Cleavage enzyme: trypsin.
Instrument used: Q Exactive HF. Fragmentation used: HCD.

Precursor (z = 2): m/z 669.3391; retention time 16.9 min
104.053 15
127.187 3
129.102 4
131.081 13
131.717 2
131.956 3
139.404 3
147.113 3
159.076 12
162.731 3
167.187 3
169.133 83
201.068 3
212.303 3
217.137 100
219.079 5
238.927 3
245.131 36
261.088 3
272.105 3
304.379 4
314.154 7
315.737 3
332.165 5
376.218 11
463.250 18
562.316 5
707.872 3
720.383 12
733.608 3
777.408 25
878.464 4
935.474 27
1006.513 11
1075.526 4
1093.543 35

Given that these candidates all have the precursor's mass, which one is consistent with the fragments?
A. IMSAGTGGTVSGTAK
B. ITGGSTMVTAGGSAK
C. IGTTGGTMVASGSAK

A, that is, IMSAGTGGTVSGTAK. Count the b and y ions that match: 12 for A, 1 for B and 1 for C.

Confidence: 0.99
Fragment annotation: [(104.053, "Imm-M"), (129.102, "y1-H2O"), (131.081, "internal-SA-CO"), (147.113, "y1"), (159.076, "internal-SA"), (201.068, "internal-MS-H2O"), (217.137, "a2"), (219.079, "internal-MS"), (245.131, "b2"), (314.154, "b3-H2O"), (332.165, "b3"), (376.218, "y4"), (463.250, "y5"), (562.316, "y6"), (720.383, "y8"), (777.408, "y9"), (878.464, "y10"), (935.474, "y11"), (1006.513, "y12"), (1075.526, "y13-H2O"), (1093.543, "y13")]